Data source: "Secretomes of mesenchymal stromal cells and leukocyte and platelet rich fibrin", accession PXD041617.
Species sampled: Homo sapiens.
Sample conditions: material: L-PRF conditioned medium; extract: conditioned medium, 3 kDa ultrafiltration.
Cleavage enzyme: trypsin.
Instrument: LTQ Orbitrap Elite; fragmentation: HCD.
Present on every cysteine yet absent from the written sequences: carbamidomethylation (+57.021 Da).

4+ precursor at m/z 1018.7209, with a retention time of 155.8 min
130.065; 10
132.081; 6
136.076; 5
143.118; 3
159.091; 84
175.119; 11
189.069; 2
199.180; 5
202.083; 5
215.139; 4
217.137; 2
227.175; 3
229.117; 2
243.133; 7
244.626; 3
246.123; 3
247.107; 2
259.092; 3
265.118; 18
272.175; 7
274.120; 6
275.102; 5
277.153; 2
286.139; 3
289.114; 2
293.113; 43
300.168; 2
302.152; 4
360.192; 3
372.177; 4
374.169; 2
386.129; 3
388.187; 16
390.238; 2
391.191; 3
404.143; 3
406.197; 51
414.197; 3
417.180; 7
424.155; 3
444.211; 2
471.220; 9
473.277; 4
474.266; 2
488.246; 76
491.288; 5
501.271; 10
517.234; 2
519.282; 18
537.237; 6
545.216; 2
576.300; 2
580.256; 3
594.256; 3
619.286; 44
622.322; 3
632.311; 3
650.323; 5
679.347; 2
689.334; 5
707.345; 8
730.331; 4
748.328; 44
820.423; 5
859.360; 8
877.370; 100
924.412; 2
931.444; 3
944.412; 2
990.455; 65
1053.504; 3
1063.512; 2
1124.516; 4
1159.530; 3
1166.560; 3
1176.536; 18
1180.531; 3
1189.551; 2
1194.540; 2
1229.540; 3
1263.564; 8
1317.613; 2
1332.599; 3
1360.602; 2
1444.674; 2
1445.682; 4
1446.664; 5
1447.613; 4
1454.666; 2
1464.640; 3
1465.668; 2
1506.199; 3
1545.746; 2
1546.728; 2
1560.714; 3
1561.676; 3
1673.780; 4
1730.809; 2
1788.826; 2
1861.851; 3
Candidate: EYLIMGLDGATYDLEGHPQYLLDSNSWIEEMPSER
Certainty: 0.99
Runners-up: n/a
Elemental formula: C180H267N43O61S2; Theoretical neutral mass: 4070.8554 Da; Intensity explained: 85%; Bond coverage: 19 of 34; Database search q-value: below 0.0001; Order taken from the database: E1-Y2, D8-A10, Y12-E15, G16-D23, S24-N25, S33-E34
Peak annotations:
136.08 immonium Y
159.09 immonium W
175.12 y(1)
189.07 int. MG
199.18 int. LI-CO
202.08 int. SN
215.14 int. LE-CO
227.18 int. LI
229.12 int. LD
243.13 int. LE
244.63 y(4)++
246.12 int. SW-CO
259.09 int. EE
265.12 a(2)
272.18 int. WI-CO
274.12 int. SW
275.10 b(2)-H2O
277.15 int. YL
286.14 int. GLD
289.11 int. SNS
293.11 b(2)
300.17 int. WI
302.15 int. IMG
372.18 int. IEE
374.17 y(3)-NH3
388.19 b(3)-H2O
390.24 int. YLI
391.19 y(3)
404.14 int. DSNS
406.20 b(3)
417.18 int. MGLD
471.22 y(4)-NH3
488.25 y(4)
491.29 a(4)
501.27 b(4)-H2O
519.28 b(4)
580.26 y(9)-NH3++
619.29 y(5)
622.32 a(5)
632.31 b(5)-H2O
650.32 b(5)
679.35 a(6)
689.33 b(6)-H2O
707.35 b(6)
748.33 y(6)
820.42 b(7)
859.36 y(7)-H2O
877.37 y(7)
990.46 y(8)
1063.51 b(10)
1176.54 y(9)
1194.54 y(20)++
1263.56 y(10)
1447.61 y(12)-NH3
1454.67 y(24)++
1464.64 y(12)